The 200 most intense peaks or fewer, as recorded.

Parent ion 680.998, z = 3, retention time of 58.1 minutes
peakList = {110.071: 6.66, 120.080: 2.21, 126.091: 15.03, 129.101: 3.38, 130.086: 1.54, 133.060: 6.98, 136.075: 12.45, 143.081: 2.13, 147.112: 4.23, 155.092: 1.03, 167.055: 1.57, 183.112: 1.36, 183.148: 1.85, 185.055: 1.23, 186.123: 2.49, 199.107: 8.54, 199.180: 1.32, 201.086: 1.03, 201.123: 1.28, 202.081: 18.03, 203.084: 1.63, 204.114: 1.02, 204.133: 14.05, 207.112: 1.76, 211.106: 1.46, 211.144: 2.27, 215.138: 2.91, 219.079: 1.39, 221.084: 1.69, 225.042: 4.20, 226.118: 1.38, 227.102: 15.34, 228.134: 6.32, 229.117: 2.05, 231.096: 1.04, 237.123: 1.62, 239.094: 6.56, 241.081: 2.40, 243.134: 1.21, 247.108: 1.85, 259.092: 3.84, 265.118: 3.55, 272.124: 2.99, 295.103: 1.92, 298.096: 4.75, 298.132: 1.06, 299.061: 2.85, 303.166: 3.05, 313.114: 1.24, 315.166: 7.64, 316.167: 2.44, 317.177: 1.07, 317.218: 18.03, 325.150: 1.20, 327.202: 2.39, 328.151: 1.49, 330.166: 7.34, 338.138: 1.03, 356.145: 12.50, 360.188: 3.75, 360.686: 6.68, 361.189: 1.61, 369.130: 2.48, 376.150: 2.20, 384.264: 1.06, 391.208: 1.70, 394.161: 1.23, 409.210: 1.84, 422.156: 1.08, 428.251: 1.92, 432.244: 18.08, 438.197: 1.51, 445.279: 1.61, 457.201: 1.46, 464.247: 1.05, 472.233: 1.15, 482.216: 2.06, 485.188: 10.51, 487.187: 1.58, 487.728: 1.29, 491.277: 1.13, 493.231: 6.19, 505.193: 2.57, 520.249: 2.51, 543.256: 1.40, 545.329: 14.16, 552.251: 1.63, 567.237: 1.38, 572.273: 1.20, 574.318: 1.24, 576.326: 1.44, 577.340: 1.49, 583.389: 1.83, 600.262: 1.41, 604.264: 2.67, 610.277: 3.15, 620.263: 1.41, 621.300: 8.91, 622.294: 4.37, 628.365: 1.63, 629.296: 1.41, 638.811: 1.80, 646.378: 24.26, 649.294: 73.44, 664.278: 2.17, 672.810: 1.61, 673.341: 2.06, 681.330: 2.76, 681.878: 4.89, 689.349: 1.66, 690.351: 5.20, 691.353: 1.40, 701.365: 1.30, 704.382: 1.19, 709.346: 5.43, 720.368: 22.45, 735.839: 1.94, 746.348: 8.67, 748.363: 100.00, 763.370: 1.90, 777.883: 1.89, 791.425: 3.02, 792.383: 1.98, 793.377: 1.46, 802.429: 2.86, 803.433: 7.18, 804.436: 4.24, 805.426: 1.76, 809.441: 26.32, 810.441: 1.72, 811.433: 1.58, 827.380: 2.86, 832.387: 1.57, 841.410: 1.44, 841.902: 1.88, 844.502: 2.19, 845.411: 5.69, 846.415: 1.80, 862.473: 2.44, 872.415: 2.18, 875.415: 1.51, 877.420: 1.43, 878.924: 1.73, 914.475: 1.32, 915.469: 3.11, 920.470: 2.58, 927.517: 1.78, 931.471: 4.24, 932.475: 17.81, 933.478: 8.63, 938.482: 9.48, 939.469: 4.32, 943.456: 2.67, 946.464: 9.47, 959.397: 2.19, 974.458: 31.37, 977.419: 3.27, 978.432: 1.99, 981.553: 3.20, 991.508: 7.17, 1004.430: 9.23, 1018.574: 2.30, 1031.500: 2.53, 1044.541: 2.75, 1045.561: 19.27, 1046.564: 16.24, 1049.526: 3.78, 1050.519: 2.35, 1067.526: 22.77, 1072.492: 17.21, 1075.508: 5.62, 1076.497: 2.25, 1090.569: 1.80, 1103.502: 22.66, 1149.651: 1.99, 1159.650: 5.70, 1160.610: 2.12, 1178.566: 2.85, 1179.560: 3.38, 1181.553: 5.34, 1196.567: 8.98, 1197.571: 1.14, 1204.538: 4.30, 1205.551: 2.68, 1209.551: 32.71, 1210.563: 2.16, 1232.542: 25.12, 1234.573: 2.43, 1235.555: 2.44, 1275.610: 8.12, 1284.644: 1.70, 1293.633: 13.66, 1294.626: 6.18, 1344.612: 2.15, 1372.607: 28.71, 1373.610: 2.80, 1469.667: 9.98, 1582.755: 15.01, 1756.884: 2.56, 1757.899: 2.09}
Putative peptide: SFREEVPEEEYTIDIGK - 0.99
Modified residues: none | Elemental formula: C90H137N21O33 | Monoisotopic mass: 2039.9688 Da | Intensity explained: 53% | Bonds covered: 14 of 16 | Neutral mass: 2039.972 Da
Identified fragments: 147.112 (y1 +K) | 204.133 (y2 +G) | 317.218 (y3 +I) | 432.244 (y4 +D) | 545.329 (y5 +I) | 646.378 (y6 +T) | 809.441 (y7 +Y) | 938.482 (y8 +E) | 1067.526 (y9 +E) | 1196.567 (y10 +E) | 391.208 (b3 +SFR) | 520.249 (b4 +E) | 649.294 (b5 +E) | 325.150 (b5^2) | 748.363 (b6 +V) | 845.411 (b7 +P) | 974.458 (b8 +E) | 487.728 (b8^2) | 1103.502 (b9 +E) | 552.251 (b9^2) | 1232.542 (b10 +E) | 129.101 (y1-H2O) | 130.086 (y1-NH3) | 186.123 (y2-H2O) | 628.365 (y6-H2O) | 791.425 (y7-H2O) | 920.470 (y8-H2O) | 1178.566 (y10-H2O) | 1275.610 (y11-H2O) | 207.112 (a2) | 621.300 (a5) | 720.368 (a6) | 946.464 (a8) | 1075.508 (a9) | 199.107 (int PE-CO) | 201.123 (int EV-CO) | 211.106 (int EV-H2O) | 215.138 (int TI) | 227.102 (int PE) | 229.117 (int EV) | 231.096 (int EE-CO) | 237.123 (int YT-CO) | 241.081 (int EE-H2O) | 247.108 (int YT-H2O) | 259.092 (int EE) | 265.118 (int YT) | 330.166 (int TID) | 356.145 (int PEE) | 376.150 (int EYT-H2O) | 394.161 (int EYT) | 422.156 (int EEY) | 485.188 (int PEEE) | 493.231 (int YTID) | 120.080 (immonium F) | 136.075 (immonium Y) | 810.441 (y7+i) | 846.415 (b7+i) | 1179.560 (y10-H2O+i) | 1197.571 (y10+i)

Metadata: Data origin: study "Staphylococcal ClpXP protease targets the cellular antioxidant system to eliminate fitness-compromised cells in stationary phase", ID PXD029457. Species: Staphylococcus aureus. Proteins were proteolysed with trypsin. Recorded on Orbitrap Fusion Lumos.